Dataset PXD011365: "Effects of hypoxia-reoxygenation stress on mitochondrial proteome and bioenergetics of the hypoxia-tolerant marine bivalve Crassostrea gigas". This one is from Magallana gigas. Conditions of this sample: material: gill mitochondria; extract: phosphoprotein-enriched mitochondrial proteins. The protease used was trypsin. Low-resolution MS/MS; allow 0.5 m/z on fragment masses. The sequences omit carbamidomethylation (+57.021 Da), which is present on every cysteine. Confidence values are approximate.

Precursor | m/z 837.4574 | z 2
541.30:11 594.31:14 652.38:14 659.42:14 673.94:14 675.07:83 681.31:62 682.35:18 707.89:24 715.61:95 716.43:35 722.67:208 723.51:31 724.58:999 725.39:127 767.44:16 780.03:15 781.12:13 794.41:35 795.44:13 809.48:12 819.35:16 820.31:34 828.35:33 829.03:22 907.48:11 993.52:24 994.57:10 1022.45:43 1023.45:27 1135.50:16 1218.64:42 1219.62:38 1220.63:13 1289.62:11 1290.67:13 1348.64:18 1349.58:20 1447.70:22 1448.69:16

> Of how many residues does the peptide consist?
Residues: 15.

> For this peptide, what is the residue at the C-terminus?
Lysine (K)

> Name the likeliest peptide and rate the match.
LLPNTIDIISFGENK, secure, 99%

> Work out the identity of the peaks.
681.31 is y6; 794.41 is y7 +I; 1022.45 is y9 +DI; 1447.70 is y13; 724.58 is y13 2+; 993.52 is b9; 1218.64 is y11-H2O; 715.61 is y13-H2O 2+; 828.35 is precursor-H2O 2+; 682.35 is y6 M+1; 795.44 is y7 M+1; 994.57 is b9 M+1; 1023.45 is y9 M+1; 1448.69 is y13 M+1

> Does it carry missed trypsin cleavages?
Zero missed sites.

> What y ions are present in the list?
y6, y7, y9 and y13.

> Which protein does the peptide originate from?
TIR domain-containing protein (A0A8W8JEU7), residues 219 to 233; it is shared, with other genes numbering 3.